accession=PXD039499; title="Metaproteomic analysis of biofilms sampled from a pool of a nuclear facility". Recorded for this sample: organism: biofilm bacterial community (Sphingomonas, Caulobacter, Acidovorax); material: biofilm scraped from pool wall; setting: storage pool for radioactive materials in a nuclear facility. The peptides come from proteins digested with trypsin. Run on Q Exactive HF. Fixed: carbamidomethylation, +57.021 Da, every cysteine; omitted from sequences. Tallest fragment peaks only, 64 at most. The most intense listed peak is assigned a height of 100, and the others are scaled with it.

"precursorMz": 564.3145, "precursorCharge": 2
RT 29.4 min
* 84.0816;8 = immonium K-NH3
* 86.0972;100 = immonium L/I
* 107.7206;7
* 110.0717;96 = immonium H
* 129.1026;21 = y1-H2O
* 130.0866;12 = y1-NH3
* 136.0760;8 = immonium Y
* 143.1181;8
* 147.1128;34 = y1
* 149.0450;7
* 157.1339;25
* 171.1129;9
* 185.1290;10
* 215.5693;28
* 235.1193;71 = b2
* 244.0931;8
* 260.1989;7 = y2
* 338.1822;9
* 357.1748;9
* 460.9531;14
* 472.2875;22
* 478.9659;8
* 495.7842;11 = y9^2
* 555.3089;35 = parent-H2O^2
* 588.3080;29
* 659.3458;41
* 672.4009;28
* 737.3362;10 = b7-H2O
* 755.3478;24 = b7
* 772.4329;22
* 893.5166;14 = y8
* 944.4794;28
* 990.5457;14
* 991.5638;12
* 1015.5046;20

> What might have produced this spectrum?
HPSVYGNLLK
Reliability: 0.99

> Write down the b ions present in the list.
b2 and b7.

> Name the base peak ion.
m/z 86.0972 is identified as immonium L/I, representing the immonium ion of leucine or isoleucine.

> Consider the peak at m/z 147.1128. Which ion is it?
m/z 147.1128 corresponds to y1, i.e. the last residue (K), charge 1+.

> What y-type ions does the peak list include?
y1, y2, y8 and y9.